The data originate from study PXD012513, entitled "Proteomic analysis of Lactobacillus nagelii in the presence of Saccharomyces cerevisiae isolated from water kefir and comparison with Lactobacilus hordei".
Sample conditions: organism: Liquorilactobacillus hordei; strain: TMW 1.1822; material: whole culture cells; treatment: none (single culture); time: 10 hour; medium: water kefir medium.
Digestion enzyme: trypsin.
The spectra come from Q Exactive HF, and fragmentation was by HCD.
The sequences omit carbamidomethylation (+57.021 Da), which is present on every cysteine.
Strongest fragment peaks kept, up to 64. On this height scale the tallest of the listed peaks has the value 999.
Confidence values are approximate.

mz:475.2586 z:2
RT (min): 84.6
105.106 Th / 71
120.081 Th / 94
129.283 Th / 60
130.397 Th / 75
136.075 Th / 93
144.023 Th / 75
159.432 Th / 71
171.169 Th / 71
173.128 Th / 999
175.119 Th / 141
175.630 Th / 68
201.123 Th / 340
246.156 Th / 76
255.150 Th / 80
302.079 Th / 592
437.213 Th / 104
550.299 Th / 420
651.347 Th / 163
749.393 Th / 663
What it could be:
1) SLAQLFDR (almost certain)
Modifications: none | Calculated mass: 948.5029 Da | Precursor mass error: -0.2 ppm | Share of listed intensity explained: 65% | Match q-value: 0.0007 | Neutral mass: 948.503 Da | Order not shown by the fragments: S1-L2, A3-Q4, F6-D7
Peak labels: Imm-F 120.081, a2 173.128, y1 175.119, b2 201.123, y3 437.213, y4 550.299, y6 749.393